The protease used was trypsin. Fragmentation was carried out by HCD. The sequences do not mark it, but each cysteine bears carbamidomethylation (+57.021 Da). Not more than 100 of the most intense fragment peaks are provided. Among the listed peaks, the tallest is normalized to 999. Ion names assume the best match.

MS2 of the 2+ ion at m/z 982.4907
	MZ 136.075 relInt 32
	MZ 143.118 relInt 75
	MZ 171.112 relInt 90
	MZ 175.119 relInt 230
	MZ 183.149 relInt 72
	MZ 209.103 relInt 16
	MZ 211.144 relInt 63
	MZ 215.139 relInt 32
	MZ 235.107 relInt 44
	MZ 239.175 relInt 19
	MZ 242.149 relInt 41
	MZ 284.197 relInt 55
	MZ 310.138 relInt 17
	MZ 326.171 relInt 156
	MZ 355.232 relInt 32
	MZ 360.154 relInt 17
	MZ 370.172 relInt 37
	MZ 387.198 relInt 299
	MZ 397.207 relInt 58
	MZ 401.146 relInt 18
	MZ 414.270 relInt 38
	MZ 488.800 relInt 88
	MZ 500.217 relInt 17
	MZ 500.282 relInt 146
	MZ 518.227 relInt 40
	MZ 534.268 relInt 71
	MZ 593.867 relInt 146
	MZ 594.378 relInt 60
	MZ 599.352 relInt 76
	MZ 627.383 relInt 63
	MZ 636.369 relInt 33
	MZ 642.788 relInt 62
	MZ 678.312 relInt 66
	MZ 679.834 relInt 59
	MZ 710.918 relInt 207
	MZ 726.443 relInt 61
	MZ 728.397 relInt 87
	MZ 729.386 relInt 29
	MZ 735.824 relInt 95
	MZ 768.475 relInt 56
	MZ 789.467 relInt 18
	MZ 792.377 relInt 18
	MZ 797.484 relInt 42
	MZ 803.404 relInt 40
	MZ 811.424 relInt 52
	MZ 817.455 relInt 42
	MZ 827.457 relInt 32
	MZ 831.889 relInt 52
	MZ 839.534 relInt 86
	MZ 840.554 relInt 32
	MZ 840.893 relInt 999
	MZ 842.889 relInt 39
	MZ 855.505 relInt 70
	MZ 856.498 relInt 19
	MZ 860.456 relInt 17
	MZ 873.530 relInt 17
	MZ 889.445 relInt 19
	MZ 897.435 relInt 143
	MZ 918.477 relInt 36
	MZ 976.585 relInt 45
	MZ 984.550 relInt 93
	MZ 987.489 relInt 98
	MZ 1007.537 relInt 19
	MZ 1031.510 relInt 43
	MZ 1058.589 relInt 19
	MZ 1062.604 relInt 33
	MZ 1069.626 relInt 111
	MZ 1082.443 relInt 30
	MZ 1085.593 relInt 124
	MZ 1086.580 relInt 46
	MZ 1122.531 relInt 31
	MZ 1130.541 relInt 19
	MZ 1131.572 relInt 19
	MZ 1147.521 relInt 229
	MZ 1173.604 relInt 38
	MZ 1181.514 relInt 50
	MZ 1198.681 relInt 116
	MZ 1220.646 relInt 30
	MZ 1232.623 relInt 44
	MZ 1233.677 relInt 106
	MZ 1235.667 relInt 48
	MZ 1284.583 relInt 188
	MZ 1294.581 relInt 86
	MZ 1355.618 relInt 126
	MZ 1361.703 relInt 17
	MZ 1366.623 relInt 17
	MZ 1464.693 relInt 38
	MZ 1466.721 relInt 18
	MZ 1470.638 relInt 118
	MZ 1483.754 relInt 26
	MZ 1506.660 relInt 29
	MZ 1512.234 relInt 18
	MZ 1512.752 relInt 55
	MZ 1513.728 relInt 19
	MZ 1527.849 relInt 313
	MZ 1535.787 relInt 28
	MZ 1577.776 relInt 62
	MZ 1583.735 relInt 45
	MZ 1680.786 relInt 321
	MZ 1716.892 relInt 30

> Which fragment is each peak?
175.119 (y1 +R) | 387.198 (y3 +PD) | 500.282 (y4 +L) | 599.352 (y5 +V) | 728.397 (y6 +E) | 827.457 (y7 +V) | 987.489 (y8 +C) | 1147.521 (y9 +C) | 1284.583 (y10 +H) | 642.788 (y10²⁺) | 1355.618 (y11 +A) | 678.312 (y11²⁺) | 1470.638 (y12 +D) | 735.824 (y12²⁺) | 1583.735 (y13 +L) | 1680.786 (y14 +P) | 840.893 (y14²⁺) | 897.435 (y15²⁺ +I) | 171.112 (b2 +GI) | 284.197 (b3 +I) | 817.455 (b8) | 1464.693 (b13) | 1577.776 (b14 +L) | 370.172 (y3-NH3) | 831.889 (y14-H2O²⁺) | 143.118 (a2) | 183.149 (int IP-CO) | 209.103 (int AH) | 211.144 (int IP) | 326.171 (int PLD) | 397.207 (int PLDA) | 534.268 (int PLDAH)

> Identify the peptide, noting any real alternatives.
GIIPLDAHCCVEVLPDR 99%